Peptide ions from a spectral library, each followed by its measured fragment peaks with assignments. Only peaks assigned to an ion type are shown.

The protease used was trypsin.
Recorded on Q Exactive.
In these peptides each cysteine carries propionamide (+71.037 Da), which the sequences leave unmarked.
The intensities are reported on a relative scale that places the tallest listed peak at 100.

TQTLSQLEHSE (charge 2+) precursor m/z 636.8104
mz:101.072 int:17 [imm(Q)]
mz:102.055 int:16 [imm(E)]
mz:110.072 int:100 [imm(H)]
mz:230.114 int:64 [b2]
mz:313.151 int:18 [b3-H2O]
mz:331.160 int:20 [b3]
mz:354.140 int:20 [y3-H2O]
mz:372.153 int:35 [y3]
mz:501.190 int:16 [y4]
mz:829.368 int:32 [y7]
mz:942.447 int:14 [y8]
mz:1043.505 int:36 [y9]
Est. probability: 99%

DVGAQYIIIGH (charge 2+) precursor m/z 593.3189
mz:101.071 int:15 [imm(Q)]
mz:110.072 int:16 [imm(H)]
mz:129.066 int:10 [int(GA)]
mz:136.076 int:8 [imm(Y)]
mz:143.118 int:6 [int(IG-CO)]
mz:156.077 int:28 [y1]
mz:171.113 int:8 [int(IG)]
mz:187.108 int:100 [a2]
mz:195.088 int:4 [y2-H2O]
mz:200.103 int:6 [int(AQ)]
mz:213.099 int:39 [y2]
mz:215.103 int:29 [b2]
mz:257.125 int:11 [int(GAQ)]
mz:272.124 int:27 [b3]
mz:277.155 int:7 [int(YI)]
mz:292.130 int:4 [int(QY)]
mz:326.183 int:26 [y3]
mz:343.161 int:6 [b4]
mz:390.238 int:4 [int(YII)]
mz:405.213 int:7 [int(QYI)]
mz:420.189 int:9 [int(GAQY)]
mz:439.268 int:18 [y4]
mz:552.353 int:9 [y5]
mz:715.415 int:10 [y6]
mz:826.436 int:4 [y7-NH3]
mz:843.471 int:4 [y7]
mz:971.528 int:7 [y9]
Est. probability: 99%

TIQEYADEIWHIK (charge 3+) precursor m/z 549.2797
mz:101.072 int:20 [imm(Q)]
mz:102.056 int:6 [imm(E)]
mz:110.072 int:19 [imm(H)]
mz:129.103 int:10 [y1-H2O]
mz:130.086 int:7 [y1-NH3]
mz:136.076 int:44 [imm(Y)]
mz:147.113 int:13 [y1]
mz:159.092 int:15 [imm(W)]
mz:187.144 int:100 [a2]
mz:197.128 int:4 [b2-H2O]
mz:207.113 int:4 [int(YA-CO)]
mz:215.140 int:10 [b2]
mz:223.156 int:6 [int(HI-CO)]
mz:230.113 int:8 [int(QE-CO)]
mz:235.108 int:5 [int(YA)]
mz:242.150 int:5 [int(IQ)]
mz:245.077 int:4 [int(DE)]
mz:251.150 int:8 [int(HI)]
mz:258.109 int:10 [int(QE)]
mz:260.197 int:7 [y2]
mz:324.146 int:8 [int(WH)]
mz:350.137 int:3 [int(YAD)]
mz:397.258 int:15 [y3]
mz:437.231 int:9 [int(IWH)]
mz:583.337 int:18 [y4]
mz:696.421 int:7 [y5]
mz:707.346 int:6 [y11-H2O²⁺]
mz:825.465 int:6 [y6]
mz:940.487 int:11 [y7]
mz:1011.524 int:10 [y8]
mz:1174.597 int:5 [y9]
Est. probability: 99%

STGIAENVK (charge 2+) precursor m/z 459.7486
mz:102.055 int:9 [imm(E)]
mz:129.103 int:55 [y1-H2O]
mz:130.087 int:20 [y1-NH3]
mz:147.113 int:38 [y1]
mz:161.092 int:71 [a2]
mz:171.077 int:31 [b2-H2O]
mz:189.087 int:45 [b2]
mz:228.098 int:43 [b3-H2O]
mz:242.150 int:9 [int(GIA)]
mz:246.109 int:14 [b3]
mz:246.182 int:13 [y2]
mz:315.131 int:30 [int(AEN)]
mz:360.225 int:26 [y3]
mz:414.200 int:9 [int(AENV)]
mz:489.269 int:18 [y4]
mz:560.305 int:100 [y5]
mz:673.392 int:21 [y6]
mz:730.410 int:89 [y7]
Est. probability: 99%

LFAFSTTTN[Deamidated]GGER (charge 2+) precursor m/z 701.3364
mz:102.056 int:10 [imm(E)]
mz:120.081 int:100 [imm(F)]
mz:175.119 int:33 [y1]
mz:191.118 int:14 [int(FA-CO)]
mz:219.114 int:14 [int(FA)]
mz:233.165 int:65 [a2]
mz:261.160 int:76 [b2]
mz:332.198 int:33 [b3]
mz:418.205 int:66 [y4]
mz:533.230 int:19 [y5]
mz:634.281 int:19 [y6]
mz:735.329 int:18 [y7]
mz:836.377 int:28 [y8]
mz:923.407 int:58 [y9]
mz:1070.477 int:34 [y10]
mz:1141.514 int:46 [y11]
Est. probability: 99%